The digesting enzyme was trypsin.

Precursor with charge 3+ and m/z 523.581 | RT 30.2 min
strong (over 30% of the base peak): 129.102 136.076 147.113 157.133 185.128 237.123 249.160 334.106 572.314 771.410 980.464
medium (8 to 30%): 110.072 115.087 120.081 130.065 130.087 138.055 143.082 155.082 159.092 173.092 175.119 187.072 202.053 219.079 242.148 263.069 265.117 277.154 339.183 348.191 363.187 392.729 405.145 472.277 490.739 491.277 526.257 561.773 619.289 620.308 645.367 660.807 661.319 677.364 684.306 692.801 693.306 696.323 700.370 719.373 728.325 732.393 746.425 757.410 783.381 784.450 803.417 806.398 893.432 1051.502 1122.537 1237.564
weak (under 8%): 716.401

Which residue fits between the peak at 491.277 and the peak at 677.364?
The gap is 186.087, which matches tryptophan (W), residue mass 186.079.

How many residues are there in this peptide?
14 amino acid residues.

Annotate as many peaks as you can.
147.11 = y1 +K | 363.19 = y3 +SE | 491.28 = y4 +K | 677.36 = y5 +W | 339.18 = y5 2+ | 806.40 = y6 +E | 893.43 = y7 +S | 980.46 = y8 +S | 490.74 = y8 2+ | 1051.50 = y9 +A | 526.26 = y9 2+ | 1122.54 = y10 +A | 561.77 = y10 2+ | 1237.56 = y11 +D | 619.29 = y11 2+ | 692.80 = y12 2+ +M(+15.99) | 728.33 = y13 2+ +A | 185.13 = b2 +IA | 129.10 = y1-H2O | 130.09 = y1-NH3 | 173.09 = y3-H2O 2+ | 660.81 = y12-CH4SO 2+ | 684.31 = y12-NH3 2+ | 696.32 = y13-CH4SO 2+ | 157.13 = a2 | 334.11 = int. AM(+15.99)D | 405.15 = int. AM(+15.99)DA | 159.09 = imm. W | 693.31 = y12 2+ M+1

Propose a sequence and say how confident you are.
IAM(+15.99)DAASSEWKSEK [very high, 99%]
Further peaks fit a co-eluting peptide: YIAQPGGSVR/2 at m/z 524.28, with 175.12 = y1 | 277.15 = b2 | 348.19 = b3 | 572.31 = y6 | 700.37 = y7 | 771.41 = y8